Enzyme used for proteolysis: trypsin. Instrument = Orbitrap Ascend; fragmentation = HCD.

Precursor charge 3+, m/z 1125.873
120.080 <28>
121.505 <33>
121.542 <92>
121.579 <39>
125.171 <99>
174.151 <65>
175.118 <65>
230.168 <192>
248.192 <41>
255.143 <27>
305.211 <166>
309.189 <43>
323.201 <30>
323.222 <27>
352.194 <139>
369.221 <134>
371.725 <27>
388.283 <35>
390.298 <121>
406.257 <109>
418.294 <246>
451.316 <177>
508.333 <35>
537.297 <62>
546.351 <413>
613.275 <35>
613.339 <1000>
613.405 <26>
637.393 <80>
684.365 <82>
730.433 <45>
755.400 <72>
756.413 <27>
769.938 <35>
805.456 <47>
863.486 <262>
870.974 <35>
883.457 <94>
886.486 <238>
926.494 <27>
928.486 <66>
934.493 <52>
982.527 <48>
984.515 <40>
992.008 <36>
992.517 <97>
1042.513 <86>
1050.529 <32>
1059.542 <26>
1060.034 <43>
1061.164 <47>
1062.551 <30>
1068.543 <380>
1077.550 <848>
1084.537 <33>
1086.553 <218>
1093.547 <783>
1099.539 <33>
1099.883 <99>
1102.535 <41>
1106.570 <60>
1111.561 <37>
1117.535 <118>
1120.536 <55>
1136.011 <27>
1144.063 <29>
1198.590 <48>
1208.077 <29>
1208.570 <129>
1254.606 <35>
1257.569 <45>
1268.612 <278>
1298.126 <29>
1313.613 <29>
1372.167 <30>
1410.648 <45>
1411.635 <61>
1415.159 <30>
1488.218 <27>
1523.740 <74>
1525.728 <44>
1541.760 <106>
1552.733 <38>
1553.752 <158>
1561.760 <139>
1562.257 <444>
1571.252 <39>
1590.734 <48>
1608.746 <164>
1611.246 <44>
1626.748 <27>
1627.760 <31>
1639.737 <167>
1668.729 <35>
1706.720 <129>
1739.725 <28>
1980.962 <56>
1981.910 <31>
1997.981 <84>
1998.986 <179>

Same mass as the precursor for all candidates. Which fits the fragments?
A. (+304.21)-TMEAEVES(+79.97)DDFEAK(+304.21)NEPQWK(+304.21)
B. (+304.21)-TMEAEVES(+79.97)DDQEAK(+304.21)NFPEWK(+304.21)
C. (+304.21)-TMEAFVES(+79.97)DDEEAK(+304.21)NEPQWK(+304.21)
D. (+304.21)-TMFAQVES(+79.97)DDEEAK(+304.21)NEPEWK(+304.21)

Answer D: (+304.21)-TMFAQVES(+79.97)DDEEAK(+304.21)NEPEWK(+304.21).

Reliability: high
Assignments: imm. F at 120.080, intact tag at 305.211, b1 at 406.257, y1 at 451.316, b2 at 537.297, y2 at 637.393, b3 at 684.365, b4 at 755.400, y7²⁺ at 769.938, y8²⁺ at 805.456, y4 at 863.486, b5 at 883.457, y10²⁺ at 934.493, b6 at 982.527, y11²⁺ at 992.008, b7-H2O at 1093.547, y6 at 1106.570, b7 at 1111.561, b16-H3PO4²⁺ at 1208.077, b10-H3PO4 at 1410.648, y18-NH3²⁺ at 1411.635, b12-H3PO4 at 1668.729